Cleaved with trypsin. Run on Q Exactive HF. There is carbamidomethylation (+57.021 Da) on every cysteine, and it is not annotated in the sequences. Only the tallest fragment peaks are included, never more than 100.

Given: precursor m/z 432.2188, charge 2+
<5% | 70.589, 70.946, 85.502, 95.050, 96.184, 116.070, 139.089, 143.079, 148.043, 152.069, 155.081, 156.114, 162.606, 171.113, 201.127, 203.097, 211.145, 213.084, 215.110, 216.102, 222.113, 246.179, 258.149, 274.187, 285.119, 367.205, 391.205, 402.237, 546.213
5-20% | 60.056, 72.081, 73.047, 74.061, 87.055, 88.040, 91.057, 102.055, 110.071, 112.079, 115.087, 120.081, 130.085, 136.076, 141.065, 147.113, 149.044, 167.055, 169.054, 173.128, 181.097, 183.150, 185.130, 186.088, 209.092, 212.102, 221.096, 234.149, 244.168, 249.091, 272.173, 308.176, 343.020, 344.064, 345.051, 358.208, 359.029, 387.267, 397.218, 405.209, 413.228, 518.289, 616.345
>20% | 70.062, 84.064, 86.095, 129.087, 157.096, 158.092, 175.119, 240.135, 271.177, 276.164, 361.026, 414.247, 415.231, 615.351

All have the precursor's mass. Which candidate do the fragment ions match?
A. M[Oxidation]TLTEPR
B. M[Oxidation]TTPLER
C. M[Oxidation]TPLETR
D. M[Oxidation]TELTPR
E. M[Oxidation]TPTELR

C
Counting the matched b and y ions gives 5 for A, 4 for B, 7 for C, 5 for D and 5 for E.

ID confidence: 99%
Ion assignments:
74.061,immonium T
86.095,immonium L/I
102.055,immonium E
158.092,y1-NH3
175.119,y1
221.096,a2
249.091,b2
276.164,y2
308.176,y5++
405.209,y3
518.289,y4
615.351,y5